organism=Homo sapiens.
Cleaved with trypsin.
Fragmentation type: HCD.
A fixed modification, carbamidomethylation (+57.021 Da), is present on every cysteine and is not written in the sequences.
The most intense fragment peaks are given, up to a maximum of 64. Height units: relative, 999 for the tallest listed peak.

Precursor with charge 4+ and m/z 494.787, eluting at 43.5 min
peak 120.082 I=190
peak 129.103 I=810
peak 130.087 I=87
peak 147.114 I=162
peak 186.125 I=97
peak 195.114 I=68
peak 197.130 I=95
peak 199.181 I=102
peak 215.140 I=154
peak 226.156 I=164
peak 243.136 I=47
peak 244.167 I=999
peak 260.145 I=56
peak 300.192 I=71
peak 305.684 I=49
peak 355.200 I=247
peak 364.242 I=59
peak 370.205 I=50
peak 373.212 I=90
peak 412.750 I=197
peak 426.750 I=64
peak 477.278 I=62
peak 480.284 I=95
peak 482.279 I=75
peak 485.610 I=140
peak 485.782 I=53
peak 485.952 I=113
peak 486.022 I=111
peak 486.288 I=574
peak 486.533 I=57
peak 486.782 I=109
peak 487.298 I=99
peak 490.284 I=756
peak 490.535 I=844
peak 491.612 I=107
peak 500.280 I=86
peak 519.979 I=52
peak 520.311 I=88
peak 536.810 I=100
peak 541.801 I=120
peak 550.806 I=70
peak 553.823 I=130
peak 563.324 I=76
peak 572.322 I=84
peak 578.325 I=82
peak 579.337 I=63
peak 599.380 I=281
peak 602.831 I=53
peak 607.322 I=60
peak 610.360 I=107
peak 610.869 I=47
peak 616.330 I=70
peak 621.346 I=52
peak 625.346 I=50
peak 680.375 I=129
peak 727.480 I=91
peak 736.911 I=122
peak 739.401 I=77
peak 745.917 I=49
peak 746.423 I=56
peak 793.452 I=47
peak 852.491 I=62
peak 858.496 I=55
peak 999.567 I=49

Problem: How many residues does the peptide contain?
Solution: The peptide is 16 residues long.

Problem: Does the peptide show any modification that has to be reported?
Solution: No, there is none to report.

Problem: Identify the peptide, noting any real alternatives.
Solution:
1. ELKKEELFTMKLIEPK: 99%

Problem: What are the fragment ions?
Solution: 147.11 (y1 +K), 244.17 (y2 +P), 373.21 (y3 +E), 486.29 (y4 +I), 599.38 (y5 +L), 300.19 (y5^2), 727.48 (y6 +K), 364.24 (y6^2), 858.50 (y7 +M), 480.28 (y8^2 +T), 553.82 (y9^2 +F), 610.36 (y10^2 +L), 739.40 (y12^2 +EE), 243.14 (b2 +EL), 745.92 (b12^2), 578.33 (b14^3 +IE), 129.10 (y1-H2O), 130.09 (y1-NH3), 226.16 (y2-H2O), 355.20 (y3-H2O), 305.68 (b5-H2O^2), 370.21 (b6-H2O^2), 852.49 (b7-H2O), 426.75 (b7-H2O^2), 999.57 (b8-H2O), 500.28 (b8-H2O^2), 550.81 (b9-H2O^2), 616.33 (b10-H2O^2), 680.38 (b11-H2O^2), 736.91 (b12-H2O^2), 793.45 (b13-H2O^2), 215.14 (a2), 490.28 (precursor-H2O^4), 490.54 (precursor-NH3^4), 260.15 (internal MK), 120.08 (immonium F), 746.42 (b12^2+i)

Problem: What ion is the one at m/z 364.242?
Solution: The ion at m/z 364.242 is y6^2, corresponding to the last 6 residues (KLIEPK), charge 2+.